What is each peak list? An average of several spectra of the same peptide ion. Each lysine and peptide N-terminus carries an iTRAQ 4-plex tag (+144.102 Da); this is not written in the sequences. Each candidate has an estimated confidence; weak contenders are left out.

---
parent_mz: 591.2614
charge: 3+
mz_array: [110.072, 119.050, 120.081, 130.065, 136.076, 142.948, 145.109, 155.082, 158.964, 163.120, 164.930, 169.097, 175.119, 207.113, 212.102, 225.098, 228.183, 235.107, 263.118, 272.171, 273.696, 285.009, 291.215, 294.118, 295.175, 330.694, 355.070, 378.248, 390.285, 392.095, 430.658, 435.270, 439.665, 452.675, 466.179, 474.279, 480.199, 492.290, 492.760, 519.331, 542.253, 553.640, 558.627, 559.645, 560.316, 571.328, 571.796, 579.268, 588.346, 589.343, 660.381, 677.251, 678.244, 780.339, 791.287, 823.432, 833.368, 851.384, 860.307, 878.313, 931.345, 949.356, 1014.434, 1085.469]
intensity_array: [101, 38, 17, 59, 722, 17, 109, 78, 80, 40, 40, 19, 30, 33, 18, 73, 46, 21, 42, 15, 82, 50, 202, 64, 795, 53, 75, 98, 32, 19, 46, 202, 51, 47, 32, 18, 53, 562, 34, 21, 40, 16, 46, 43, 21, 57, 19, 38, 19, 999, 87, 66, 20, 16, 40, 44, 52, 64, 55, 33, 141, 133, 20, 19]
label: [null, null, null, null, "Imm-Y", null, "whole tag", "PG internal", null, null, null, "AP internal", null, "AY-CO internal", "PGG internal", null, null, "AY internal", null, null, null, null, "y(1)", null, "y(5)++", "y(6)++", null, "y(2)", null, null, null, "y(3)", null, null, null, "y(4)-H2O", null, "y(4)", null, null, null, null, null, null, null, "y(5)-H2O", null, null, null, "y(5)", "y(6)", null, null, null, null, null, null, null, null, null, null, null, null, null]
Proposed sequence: S[+79.9663]WVNS[+79.9663]AYAPGGSK (0.98)
PTMs: phosphorylation on S1 and phosphorylation on S5
Intensity explained: 65%
Cleavages seen: 6 of 12
Protein: Dedicator of cytokinesis protein 6 (Dock6, Q8VDR9)
Protein positions: 911-923
Organism: Mus musculus
Residues the ladder does not order: S1-Y7

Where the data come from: This sample is of Mus musculus origin. Fragmentation | HCD.